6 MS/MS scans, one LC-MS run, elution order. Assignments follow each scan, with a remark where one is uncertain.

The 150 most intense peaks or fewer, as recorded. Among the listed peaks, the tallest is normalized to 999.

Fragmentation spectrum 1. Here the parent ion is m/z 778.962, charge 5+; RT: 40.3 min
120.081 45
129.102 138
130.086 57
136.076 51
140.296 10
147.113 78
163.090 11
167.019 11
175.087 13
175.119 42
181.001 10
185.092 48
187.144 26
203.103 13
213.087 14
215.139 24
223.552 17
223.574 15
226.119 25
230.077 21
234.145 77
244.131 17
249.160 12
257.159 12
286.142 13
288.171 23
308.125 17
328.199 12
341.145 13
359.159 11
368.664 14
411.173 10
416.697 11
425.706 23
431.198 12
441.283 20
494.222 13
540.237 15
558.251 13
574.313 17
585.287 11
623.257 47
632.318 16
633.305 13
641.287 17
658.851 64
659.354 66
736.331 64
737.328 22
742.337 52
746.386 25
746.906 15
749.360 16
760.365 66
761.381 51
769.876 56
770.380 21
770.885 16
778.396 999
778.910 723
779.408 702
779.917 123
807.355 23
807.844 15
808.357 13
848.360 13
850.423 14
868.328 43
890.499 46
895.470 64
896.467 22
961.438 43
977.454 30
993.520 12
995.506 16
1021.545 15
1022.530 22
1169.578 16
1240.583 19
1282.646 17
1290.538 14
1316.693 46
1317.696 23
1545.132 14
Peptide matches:
  LTGDHPDPQPSC(+57.02)SHQNTETIDKDPPTMSNTQLISK selected as M+1 (55%)
Interpreted peaks:
- 129.102: y1-H2O
- 130.086: y1-NH3
- 147.113: y1
- 187.144: a2
- 215.139: b2
- 234.145: y2
- 341.145: int(DPQ)
- 359.159: int(DKD)
- 368.664: b7^2+
- 658.851: y12^2+
- 659.354: y12^2+ isotope
- 736.331: b7
- 890.499: y8
- 961.438: b9
- 1021.545: y9
- 1316.693: y12
- 1317.696: y12 isotope

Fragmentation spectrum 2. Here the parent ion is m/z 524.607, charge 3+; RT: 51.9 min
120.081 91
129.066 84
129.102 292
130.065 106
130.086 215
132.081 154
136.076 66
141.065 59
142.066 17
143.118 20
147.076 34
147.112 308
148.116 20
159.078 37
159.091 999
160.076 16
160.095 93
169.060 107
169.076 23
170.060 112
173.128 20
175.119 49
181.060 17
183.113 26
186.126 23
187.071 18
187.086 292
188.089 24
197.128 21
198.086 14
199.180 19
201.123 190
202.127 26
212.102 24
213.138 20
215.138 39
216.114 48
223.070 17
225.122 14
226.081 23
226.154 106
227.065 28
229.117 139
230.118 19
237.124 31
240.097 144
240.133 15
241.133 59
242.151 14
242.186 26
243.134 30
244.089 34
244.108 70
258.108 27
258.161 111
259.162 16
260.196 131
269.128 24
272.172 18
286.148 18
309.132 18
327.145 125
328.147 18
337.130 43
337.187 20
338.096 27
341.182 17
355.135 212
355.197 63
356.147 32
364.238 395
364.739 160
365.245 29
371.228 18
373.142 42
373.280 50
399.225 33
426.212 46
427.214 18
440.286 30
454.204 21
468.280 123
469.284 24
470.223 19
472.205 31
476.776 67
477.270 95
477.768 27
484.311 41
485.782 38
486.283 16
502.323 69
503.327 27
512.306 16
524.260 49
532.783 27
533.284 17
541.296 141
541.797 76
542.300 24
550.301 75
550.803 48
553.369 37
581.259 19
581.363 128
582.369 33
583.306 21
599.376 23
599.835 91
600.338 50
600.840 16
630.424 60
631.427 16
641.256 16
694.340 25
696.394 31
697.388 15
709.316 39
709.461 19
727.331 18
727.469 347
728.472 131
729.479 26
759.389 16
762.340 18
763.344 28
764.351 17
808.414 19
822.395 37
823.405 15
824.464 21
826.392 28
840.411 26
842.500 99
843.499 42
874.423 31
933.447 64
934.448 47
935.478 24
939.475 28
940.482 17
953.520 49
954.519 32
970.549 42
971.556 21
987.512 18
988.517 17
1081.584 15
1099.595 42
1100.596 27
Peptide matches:
  EGWVEQDPKEILK selected as M+1 (99%)
Interpreted peaks:
- 129.102: y1-H2O
- 130.086: y1-NH3
- 147.112: y1
- 148.116: y1 isotope
- 159.078: a2
- 159.091: imm W
- 160.095: imm W isotope
- 169.060: b2-H2O
- 187.071: b2
- 201.123: int(VE-CO)
- 202.127: int(VE-CO) isotope
- 215.138: int(EI-CO)
- 216.114: int(GW-CO)
- 225.122: int(EI-H2O)
- 226.154: int(PK)
- 229.117: int(VE)
- 230.118: int(VE) isotope
- 240.097: int(EQ-H2O)
- 242.186: y2-H2O
- 243.134: int(EI)
- 244.108: int(GW)
- 258.108: int(EQ)
- 260.196: y2
- 337.187: int(PKE-H2O)
- 341.182: int(DPK)
- 355.135: b3-H2O
- 355.197: int(PKE)
- 364.238: y6^2+
- 364.739: y6^2+ isotope
- 365.245: y6^2+ 2nd isotope
- 371.228: int(KEI)
- 373.280: y3
- 454.204: b4-H2O
- 468.280: int(PKEI)
- 469.284: int(PKEI) isotope
- 470.223: int(DPKE)
- 472.205: int(VEQD)
- 476.776: y8-H2O^2+
- 477.270: y8-NH3^2+
- 477.768: y8-NH3^2+ isotope
- 484.311: y4-H2O
- 485.782: y8^2+
- 486.283: y8^2+ isotope
- 502.323: y4
- 503.327: y4 isotope
- 541.296: y9-H2O^2+
- 541.797: y9-H2O^2+ isotope
- 542.300: y9-H2O^2+ 2nd isotope
- 550.301: y9^2+
- 550.803: y9^2+ isotope
- 581.363: int(PKEIL)
- 582.369: int(PKEIL) isotope
- 599.835: y10^2+
- 600.338: y10^2+ isotope
- 600.840: y10^2+ 2nd isotope
- 709.461: y6-H2O
- 727.469: y6
- 728.472: y6 isotope
- 729.479: y6 2nd isotope
- 842.500: y7
- 843.499: y7 isotope
- 953.520: y8-NH3
- 954.519: y8-NH3 isotope
- 970.549: y8
- 971.556: y8 isotope
- 1081.584: y9-H2O
- 1099.595: y9
- 1100.596: y9 isotope

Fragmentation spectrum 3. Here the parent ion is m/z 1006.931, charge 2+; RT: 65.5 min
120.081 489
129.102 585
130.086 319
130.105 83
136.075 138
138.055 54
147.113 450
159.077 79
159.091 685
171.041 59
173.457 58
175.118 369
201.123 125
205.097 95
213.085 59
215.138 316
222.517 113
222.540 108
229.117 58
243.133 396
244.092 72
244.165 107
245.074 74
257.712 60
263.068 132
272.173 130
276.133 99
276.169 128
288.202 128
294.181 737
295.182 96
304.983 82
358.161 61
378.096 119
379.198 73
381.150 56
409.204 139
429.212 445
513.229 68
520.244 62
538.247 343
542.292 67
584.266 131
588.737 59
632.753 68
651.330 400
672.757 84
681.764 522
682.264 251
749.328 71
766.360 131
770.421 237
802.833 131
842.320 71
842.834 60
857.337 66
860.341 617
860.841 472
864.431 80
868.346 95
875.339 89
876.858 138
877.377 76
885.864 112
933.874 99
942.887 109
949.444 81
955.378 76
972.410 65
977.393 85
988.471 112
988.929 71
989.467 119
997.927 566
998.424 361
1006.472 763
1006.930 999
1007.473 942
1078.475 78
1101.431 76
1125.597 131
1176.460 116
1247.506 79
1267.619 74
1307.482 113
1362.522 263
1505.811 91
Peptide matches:
  IEWLESHQDADIEDFK, carrying a potassium ion in place of a proton (+37.956 Da) at an undetermined site (90%)
Interpreted peaks:
- 120.081: imm F
- 129.102: y1-H2O
- 130.086: y1-NH3
- 130.105: y1-H2O isotope
- 147.113: y1
- 159.091: imm W
- 201.123: int(DI-CO)
- 215.138: a2
- 229.117: int(DI)
- 243.133: b2
- 244.092: int(QD)
- 245.074: int(ED)
- 276.169: y2-H2O
- 294.181: y2
- 295.182: y2 isotope
- 358.161: int(DIE)
- 381.150: int(HQD)
- 409.204: y3
- 429.212: b3
- 520.244: y4-H2O
- 538.247: y4
- 542.292: b4
- 588.737: b9^2+
- 651.330: y5
- 672.757: b11-H2O^2+
- 681.764: b11^2+
- 682.264: b11^2+ isotope
- 749.328: y6-NH3
- 766.360: y6
- 802.833: b13^2+
- 860.341: b14^2+
- 860.841: b14^2+ isotope
- 876.858: y14-H2O^2+
- 885.864: y14^2+
- 933.874: b15^2+
- 997.927: prec-H2O^2+
- 998.424: prec-H2O^2+ isotope
- 1006.930: prec^2+
- 1176.460: b9
- 1247.506: b10
- 1362.522: b11

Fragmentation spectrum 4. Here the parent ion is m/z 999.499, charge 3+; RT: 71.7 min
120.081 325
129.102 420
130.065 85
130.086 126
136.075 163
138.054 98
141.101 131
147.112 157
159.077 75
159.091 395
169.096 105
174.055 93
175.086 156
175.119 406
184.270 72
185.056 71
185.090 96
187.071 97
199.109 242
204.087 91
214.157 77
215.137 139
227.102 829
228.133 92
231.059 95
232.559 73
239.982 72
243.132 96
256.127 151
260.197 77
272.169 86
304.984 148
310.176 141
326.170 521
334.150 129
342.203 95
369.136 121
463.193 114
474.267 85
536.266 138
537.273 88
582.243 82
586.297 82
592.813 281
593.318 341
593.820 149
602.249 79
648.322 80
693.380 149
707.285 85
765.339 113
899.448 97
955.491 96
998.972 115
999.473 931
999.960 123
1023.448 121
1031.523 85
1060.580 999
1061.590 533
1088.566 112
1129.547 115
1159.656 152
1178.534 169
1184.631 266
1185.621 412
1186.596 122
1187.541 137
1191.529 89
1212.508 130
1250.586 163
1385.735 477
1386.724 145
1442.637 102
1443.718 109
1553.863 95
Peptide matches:
  VKNEDVNVC(+57.02)EPASPAPEVPTSSLLSDLK selected as M+1 (90%)
Interpreted peaks:
- 129.102: y1-H2O
- 130.086: y1-NH3
- 147.112: y1
- 256.127: int(PAS)
- 260.197: y2
- 326.170: int(PEV)
- 693.380: y13^2+
- 1060.580: y10
- 1061.590: y10 isotope
- 1159.656: y11
- 1187.541: b10
- 1385.735: y13
- 1442.637: b13
- 1553.863: y15

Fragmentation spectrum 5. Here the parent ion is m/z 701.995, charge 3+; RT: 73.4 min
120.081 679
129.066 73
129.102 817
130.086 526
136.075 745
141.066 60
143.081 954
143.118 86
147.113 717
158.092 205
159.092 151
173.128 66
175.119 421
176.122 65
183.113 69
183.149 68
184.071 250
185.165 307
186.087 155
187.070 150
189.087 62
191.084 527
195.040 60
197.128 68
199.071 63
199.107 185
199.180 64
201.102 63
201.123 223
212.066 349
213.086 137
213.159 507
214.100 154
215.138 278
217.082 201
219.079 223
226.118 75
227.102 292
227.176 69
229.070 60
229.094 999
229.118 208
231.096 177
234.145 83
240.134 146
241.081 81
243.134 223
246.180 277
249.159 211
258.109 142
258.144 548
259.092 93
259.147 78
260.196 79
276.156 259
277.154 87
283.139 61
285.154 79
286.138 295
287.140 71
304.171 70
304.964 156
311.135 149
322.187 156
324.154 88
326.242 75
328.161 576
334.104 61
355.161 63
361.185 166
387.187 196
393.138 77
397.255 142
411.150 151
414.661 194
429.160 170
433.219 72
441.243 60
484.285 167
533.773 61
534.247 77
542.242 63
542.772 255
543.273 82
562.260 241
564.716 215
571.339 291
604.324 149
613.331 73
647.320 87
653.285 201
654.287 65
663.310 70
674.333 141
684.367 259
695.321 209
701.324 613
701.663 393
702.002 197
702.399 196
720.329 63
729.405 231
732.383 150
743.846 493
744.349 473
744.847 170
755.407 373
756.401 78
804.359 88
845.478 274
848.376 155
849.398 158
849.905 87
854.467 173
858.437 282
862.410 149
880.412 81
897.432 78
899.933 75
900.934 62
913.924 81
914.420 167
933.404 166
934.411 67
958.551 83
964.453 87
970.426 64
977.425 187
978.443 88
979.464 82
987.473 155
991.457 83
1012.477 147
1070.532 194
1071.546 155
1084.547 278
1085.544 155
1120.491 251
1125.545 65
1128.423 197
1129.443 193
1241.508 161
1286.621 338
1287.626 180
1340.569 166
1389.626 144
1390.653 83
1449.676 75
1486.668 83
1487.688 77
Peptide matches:
  SMDGLLPPEHEYMEDIVK selected as M+1 (70%)
Interpreted peaks:
- 129.102: y1-H2O
- 130.086: y1-NH3
- 136.075: imm Y
- 147.113: y1
- 191.084: a2
- 219.079: b2
- 246.180: y2
- 334.104: b3
- 695.321: y11^2+
- 701.663: prec^3+
- 702.002: prec^3+ isotope
- 743.846: y12^2+
- 744.349: y12^2+ isotope
- 744.847: y12^2+ 2nd isotope
- 880.412: y7-NH3
- 897.432: y7
- 1389.626: y11
- 1486.668: y12

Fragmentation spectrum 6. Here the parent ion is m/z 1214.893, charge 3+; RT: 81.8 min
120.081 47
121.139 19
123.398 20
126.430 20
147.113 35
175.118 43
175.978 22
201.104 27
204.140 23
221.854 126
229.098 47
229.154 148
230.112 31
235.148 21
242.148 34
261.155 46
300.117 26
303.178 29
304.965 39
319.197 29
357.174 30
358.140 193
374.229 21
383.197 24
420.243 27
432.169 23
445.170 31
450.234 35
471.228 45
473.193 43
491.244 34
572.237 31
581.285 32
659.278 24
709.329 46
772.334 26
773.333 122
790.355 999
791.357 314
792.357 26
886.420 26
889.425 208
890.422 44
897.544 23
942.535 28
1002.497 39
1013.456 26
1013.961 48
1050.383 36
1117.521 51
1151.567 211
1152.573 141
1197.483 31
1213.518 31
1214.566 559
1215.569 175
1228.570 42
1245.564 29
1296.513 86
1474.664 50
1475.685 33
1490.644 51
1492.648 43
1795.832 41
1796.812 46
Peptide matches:
  AGSTDASSEEDFVLTSPMEIVTQQDIVPSDTENK selected as M+2 (85%)
Interpreted peaks:
- 120.081: imm F
- 147.113: y1
- 201.104: int(PM-CO)
- 229.098: int(PM)
- 230.112: int(TQ)
- 261.155: y2
- 300.117: int(PSD)
- 357.174: int(QDI)
- 358.140: int(PME)
- 432.169: b5
- 445.170: int(SPME)
- 471.228: int(PMEI)
- 491.244: y4
- 572.237: b7-H2O
- 772.334: y7-H2O
- 773.333: y7-NH3
- 790.355: y7
- 791.357: y7 isotope
- 792.357: y7 2nd isotope
- 889.425: y8
- 890.422: y8 isotope
- 1002.497: y9
- 1050.383: b11
- 1117.521: y10
- 1228.570: y11-NH3
- 1296.513: b13
- 1492.648: b15-H2O

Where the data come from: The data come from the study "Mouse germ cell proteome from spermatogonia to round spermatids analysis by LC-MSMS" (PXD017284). The material is from Mus musculus. Conditions of this sample: material: male germ cells; time: round spermatids; fraction: fraction 1. Proteolytic enzyme: trypsin. The measurements used Q Exactive HF as the mass spectrometer and HCD for fragmentation.